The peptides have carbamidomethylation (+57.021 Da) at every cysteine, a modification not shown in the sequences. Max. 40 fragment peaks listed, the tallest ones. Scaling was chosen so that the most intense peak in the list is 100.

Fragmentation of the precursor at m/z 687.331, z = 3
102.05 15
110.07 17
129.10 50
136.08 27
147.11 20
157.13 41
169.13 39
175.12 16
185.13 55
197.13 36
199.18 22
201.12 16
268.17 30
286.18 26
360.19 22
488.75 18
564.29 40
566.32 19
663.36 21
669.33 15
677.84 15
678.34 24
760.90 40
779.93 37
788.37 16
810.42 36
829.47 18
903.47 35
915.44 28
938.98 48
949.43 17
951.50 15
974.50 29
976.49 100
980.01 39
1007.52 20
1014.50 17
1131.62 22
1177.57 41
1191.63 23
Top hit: YADKNVEEISTM[+15.9949]VGFANR (fairly confident, 90%)
Share of listed intensity explained: 12%
Bonds covered: 4 of 17
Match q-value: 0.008
Measured neutral mass: 2058.971 Da
Residues the ladder does not order: Y1-E8, I9-M12, G14-N17
Interpreted peaks: 175.12: y1, 564.29: y5, 663.36: y6, 949.43: b8, 102.05: E immonium, 136.08: Y immonium

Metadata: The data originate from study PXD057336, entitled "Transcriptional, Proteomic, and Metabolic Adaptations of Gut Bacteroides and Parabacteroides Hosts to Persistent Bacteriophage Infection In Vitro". Digestion of the proteins employed trypsin. The measurements used Orbitrap Exploris 480 as the mass spectrometer and HCD for fragmentation.